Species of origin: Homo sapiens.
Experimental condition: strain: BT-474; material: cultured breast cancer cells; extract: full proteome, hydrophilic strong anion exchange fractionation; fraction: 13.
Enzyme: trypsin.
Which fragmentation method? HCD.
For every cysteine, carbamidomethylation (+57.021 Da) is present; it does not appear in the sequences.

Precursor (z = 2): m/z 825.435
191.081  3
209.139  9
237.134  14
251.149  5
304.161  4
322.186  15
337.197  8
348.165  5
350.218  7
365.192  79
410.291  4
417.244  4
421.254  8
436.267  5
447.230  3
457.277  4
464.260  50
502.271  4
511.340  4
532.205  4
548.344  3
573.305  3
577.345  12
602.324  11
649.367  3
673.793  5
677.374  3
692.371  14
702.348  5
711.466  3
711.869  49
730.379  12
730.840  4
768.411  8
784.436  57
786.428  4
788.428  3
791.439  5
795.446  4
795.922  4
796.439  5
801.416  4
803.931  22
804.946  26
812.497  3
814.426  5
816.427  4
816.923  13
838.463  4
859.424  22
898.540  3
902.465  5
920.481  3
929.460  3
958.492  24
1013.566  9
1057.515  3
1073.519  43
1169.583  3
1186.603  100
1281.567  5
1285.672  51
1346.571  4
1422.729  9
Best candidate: (carb)-AIHVLDVEQGQLER
Certainty: 0.99
Not ruled out: none
Intensity explained: 70% | Cleavages seen: 11 of 13 | Taxon: Homo sapiens | Stretches of unproven order: G10-Q11, E13-R14
Annotation:
| m/z | ion |
|---|---|
| 209.139 | internal HV-CO |
| 237.134 | internal HV |
| 251.149 | internal IH |
| 304.161 | y2 |
| 337.197 | a3 |
| 350.218 | internal IHV |
| 365.192 | b3 |
| 417.244 | y3 |
| 436.267 | a4 |
| 464.260 | b4 |
| 577.345 | b5 |
| 602.324 | y5 |
| 692.371 | b6 |
| 711.869 | y12^2 |
| 730.379 | y6 |
| 768.411 | y13^2 |
| 791.439 | b7 |
| 816.427 | precursor-H2O^2 |
| 816.923 | precursor-NH3^2 |
| 859.424 | y7 |
| 902.465 | b8-H2O |
| 920.481 | b8 |
| 958.492 | y8 |
| 1073.519 | y9 |
| 1169.583 | y10-NH3 |
| 1186.603 | y10 |
| 1285.672 | y11 |
| 1422.729 | y12 |